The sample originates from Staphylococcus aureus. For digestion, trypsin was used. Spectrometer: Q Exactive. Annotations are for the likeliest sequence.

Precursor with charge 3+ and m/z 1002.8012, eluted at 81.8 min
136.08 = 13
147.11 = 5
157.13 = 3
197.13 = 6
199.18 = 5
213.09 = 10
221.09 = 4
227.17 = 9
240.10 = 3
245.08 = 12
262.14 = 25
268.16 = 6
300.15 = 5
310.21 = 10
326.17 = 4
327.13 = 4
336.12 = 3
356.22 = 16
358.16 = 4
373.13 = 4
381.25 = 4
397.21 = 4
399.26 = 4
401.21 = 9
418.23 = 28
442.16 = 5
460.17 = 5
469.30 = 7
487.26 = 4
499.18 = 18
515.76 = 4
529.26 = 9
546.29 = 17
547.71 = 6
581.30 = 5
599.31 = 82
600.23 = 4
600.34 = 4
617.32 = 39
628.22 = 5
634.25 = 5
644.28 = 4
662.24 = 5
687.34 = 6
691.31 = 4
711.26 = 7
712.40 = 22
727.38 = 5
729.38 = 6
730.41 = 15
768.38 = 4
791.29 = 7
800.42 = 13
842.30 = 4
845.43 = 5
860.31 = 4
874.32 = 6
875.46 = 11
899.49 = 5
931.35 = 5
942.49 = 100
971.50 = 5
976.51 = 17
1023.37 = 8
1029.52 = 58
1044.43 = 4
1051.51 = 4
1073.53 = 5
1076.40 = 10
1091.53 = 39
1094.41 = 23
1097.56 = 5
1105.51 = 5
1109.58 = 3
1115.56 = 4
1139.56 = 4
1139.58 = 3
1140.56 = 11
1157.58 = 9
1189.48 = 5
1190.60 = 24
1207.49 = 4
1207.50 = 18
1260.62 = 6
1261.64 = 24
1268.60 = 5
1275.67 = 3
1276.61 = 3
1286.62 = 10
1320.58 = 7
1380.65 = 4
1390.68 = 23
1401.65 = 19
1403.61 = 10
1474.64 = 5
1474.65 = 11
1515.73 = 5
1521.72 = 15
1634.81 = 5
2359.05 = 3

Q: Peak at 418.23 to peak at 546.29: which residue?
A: Gap of 128.06 observed, consistent with residue mass 128.06 for glutamine (Q).

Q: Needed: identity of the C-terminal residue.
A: Residue: lysine (K).

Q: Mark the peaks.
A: 147.11 (y1), 262.14 (y2), 418.23 (y4), 546.29 (y5), 617.32 (y6), 730.41 (y7), 845.43 (y8), 942.49 (y9), 1029.52 (y10), 1157.58 (y11), 1286.62 (y12), 1401.65 (y13), 221.09 (b2), 499.18 (b4), 662.24 (b5), 791.29 (b6), 1023.37 (b8), 1094.41 (b9), 1207.50 (b10), 1320.58 (b11), 529.26 (y5-NH3), 599.31 (y6-H2O), 712.40 (y7-H2O), 1139.56 (y11-H2O), 1140.56 (y11-NH3), 1268.60 (y12-H2O), 874.32 (b7-H2O), 1076.40 (b9-H2O), 1189.48 (b10-H2O), 1403.61 (b12-H2O), 1474.65 (b13-H2O), 634.25 (a5), 199.18 (int(IL-CO)), 213.09 (int(PD)), 227.17 (int(IL)), 245.08 (int(DE)), 300.15 (int(AID)), 326.17 (int(PDI)), 336.12 (int(GYD)), 358.16 (int(IDE)), 373.13 (int(DEQ)), 397.21 (int(PDIA)), 399.26 (int(AILT)), 442.16 (int(YDY)), 460.17 (int(DEQS)), 136.08 (Y immonium)

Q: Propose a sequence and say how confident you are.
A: YGYDYETMAILTAIDEQSPDIAQGVDK [99%]

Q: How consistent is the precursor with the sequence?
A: theoretical_mz=1002.8023; error=-1.1 ppm.

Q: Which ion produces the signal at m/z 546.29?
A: mz=546.29; ion=y5; description=the last 5 residues (QGVDK), charge 1+

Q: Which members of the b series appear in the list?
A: b2, b4, b5, b6, b8, b9, b10 and b11.

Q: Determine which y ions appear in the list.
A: y1, y2, y4, y5, y6, y7, y8, y9, y10, y11, y12 and y13.